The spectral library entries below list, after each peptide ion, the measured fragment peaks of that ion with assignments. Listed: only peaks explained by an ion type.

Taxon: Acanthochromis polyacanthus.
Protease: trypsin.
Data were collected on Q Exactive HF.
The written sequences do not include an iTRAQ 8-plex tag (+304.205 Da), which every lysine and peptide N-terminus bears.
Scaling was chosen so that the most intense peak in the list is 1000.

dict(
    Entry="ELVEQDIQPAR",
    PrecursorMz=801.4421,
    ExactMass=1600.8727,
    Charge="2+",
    peaks=[(112.087,107,"immonium R-NH3"),(175.119,1000,"y1"),(305.210,310,"whole tag"),(326.181,342,"y3-NH3"),(343.208,329,"y3"),(406.258,137,"a1"),(434.253,891,"b1"),(519.339,106,"a2"),(547.338,440,"b2"),(584.351,762,"y5"),(646.408,229,"b3"),(775.459,154,"b4"),(827.433,232,"y7"),(903.503,94,"b5"),(956.483,329,"y8"),(1018.534,362,"b6"),(1055.547,265,"y9"),(1168.634,496,"y10"),(1259.663,102,"b8")]
)
Probability correct: 0.99

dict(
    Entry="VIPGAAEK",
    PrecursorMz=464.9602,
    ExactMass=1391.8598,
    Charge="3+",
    peaks=[(102.055,111,"immonium E"),(226.119,406,"internal PGA"),(297.156,101,"internal PGAA"),(305.210,251,"whole tag"),(376.285,64,"a1"),(404.279,1000,"b1"),(451.315,448,"y1"),(517.363,476,"b2"),(562.348,69,"y2-H2O"),(580.358,173,"y2"),(651.397,114,"y3"),(671.439,144,"b4"),(742.473,63,"b5"),(779.460,114,"y5")]
)
Probability correct: 0.99